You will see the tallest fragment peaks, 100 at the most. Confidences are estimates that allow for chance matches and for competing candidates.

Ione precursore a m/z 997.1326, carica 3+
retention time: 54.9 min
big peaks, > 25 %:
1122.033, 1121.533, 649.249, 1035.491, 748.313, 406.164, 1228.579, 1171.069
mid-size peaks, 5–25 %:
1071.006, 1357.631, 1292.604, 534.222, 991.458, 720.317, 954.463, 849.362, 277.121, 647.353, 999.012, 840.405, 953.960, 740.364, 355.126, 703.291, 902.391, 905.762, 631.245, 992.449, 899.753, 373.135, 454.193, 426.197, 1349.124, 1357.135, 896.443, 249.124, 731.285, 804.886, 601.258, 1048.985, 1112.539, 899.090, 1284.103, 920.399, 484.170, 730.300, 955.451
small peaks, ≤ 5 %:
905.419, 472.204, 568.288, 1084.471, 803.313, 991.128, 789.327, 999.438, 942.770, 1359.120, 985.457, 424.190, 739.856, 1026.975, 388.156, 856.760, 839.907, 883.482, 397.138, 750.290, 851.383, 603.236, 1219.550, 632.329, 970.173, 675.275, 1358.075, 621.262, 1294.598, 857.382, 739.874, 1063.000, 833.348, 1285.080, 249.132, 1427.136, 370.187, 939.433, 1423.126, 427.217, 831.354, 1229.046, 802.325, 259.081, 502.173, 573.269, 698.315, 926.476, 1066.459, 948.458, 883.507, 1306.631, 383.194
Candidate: FEEQDVTAYDLAESQQHDHVC[Carbamidomethyl]QVLK, 0.99
Calculated mass: 2988.3560 Da
Matched intensity: 72%
Measured neutral mass: 2988.376 Da
Peak labels: 647.353: y5, 883.482: y7, 568.288: y9^2+, 739.856: y12^2+, 839.907: y14^2+, 896.443: y15^2+, 953.960: y16^2+, 1035.491: y17^2+, 1071.006: y18^2+, 1121.533: y19^2+, 1171.069: y20^2+, 1228.579: y21^2+, 1292.604: y22^2+, 1357.135: y23^2+, 277.121: b2, 406.164: b3, 534.222: b4, 649.249: b5, 748.313: b6, 849.362: b7, 920.399: b8, 1026.975: y17-17^2+, 1112.539: y19-18^2+, 1284.103: y22-17^2+, 388.156: b3-18, 631.245: b5-18, 730.300: b6-18, 731.285: b6-17, 831.354: b7-18, 902.391: b8-18, 249.124: a2, 720.317: a6, 991.128: p-18^3+, 991.458: p-17^3+, 355.126: EQD-18 internal, 373.135: EQD internal, 472.204: EQDV internal, 954.463: y16^2+ M+1, 1122.033: y19^2+ M+1, 1357.631: y23^2+ M+1

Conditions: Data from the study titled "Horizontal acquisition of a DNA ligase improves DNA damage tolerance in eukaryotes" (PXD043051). Source species: Adineta vaga. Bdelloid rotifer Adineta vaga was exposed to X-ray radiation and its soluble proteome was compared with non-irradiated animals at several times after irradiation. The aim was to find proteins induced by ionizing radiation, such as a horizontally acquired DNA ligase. Experimental condition: material: whole animal soluble protein extract. Peptides were generated by digestion with trypsin. The mass spectrometer used for acquisition was timsTOF Pro.